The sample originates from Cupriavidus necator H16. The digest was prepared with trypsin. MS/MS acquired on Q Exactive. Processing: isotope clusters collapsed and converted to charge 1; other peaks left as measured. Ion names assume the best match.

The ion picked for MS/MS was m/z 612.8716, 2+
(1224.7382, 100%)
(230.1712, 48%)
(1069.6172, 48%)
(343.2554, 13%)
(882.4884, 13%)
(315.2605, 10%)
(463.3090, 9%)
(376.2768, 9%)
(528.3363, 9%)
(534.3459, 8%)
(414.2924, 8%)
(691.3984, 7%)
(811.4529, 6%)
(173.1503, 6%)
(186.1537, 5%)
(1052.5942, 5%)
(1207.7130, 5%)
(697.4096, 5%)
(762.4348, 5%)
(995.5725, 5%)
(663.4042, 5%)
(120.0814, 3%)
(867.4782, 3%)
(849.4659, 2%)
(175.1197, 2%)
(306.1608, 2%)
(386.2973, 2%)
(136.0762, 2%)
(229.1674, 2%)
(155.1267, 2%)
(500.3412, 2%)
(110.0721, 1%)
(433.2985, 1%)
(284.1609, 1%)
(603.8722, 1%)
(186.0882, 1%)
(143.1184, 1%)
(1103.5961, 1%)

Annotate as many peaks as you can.
y1 +K[TMT6plex] (376.2768), y2 +S (463.3090), y3 +A (534.3459), y4 +Y (697.4096), y5 +N (811.4529), y6 +A (882.4884), b1 +[TMT6plex]-L (343.2554), b2 +A (414.2924), b3 +N (528.3363), b4 +Y (691.3984), b5 +A (762.4348), b6 +S (849.4659), a1 (315.2605), a2 (386.2973), a3 (500.3412), a4 (663.4042), parent-H2O²⁺ (603.8722), parent (1224.7382), imm Y (136.0762), intact tag (230.1712)

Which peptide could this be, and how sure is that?
[TMT6plex]-LANYASK[TMT6plex]
Confidence: 99%